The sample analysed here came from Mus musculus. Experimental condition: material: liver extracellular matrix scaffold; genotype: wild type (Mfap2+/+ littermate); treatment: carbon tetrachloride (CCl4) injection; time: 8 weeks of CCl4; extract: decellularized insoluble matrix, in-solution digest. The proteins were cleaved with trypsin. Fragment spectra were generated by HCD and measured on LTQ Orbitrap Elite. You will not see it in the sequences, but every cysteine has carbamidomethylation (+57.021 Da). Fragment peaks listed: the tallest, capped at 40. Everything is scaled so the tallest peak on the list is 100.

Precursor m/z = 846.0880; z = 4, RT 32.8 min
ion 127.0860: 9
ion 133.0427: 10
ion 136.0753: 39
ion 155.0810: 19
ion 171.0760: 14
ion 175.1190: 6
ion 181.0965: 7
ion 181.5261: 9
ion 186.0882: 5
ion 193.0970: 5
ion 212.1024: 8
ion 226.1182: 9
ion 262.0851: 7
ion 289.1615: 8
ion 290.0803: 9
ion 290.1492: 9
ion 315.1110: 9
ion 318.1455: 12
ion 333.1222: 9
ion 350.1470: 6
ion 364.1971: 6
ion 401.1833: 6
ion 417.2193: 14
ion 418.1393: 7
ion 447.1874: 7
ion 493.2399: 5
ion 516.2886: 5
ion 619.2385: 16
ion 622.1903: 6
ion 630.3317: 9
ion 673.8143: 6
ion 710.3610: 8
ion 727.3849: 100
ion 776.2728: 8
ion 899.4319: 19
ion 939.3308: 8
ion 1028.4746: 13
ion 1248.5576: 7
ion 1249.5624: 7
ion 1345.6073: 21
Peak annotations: 175.1190 [y1 +R]; 289.1615 [y3 +GG]; 417.2193 [y4 +Q]; 516.2886 [y5 +V]; 630.3317 [y6 +N]; 727.3849 [y7 +P]; 364.1971 [y7^2]; 899.4319 [y9 +GD]; 1028.4746 [y10 +E]; 1248.5576 [y12 +GY]; 1345.6073 [y13 +P]; 262.0851 [b2 +CT]; 333.1222 [b3 +A]; 622.1903 [b5 +CE]; 776.2728 [b7 +PG]; 939.3308 [b8 +Y]; 710.3610 [y7-NH3]; 315.1110 [b3-H2O]; 133.0427 [a1]; 127.0860 [internal PG-CO]; 155.0810 [internal PG]; 186.0882 [internal GQ]; 212.1024 [internal PN]; 226.1182 [internal APG]; 290.0803 [internal CE]; 318.1455 [internal PGY]; 418.1393 [internal CEQ]; 447.1874 [internal EPGY]; 619.2385 [internal PGYEGD]; 136.0753 [Y immonium]; 1249.5624 [y12 isotope]
Interpretation: CTACEPGYTGQYCEQCAPGYEGDPNVQGGR
Match probability: 0.99
Calculated mass: 3380.3227 Da
Explained intensity: 86%
Backbone bonds with an ion: 15 of 29
Protein: Basement membrane-specific heparan sulfate proteoglycan core protein (Hspg2, Q05793)
Protein positions: 1638-1667
Protein's organism: Mus musculus
Order not shown by the fragments: C1-T2, C4-E5, P6-G7, T9-A17, G19-Y20, G22-D23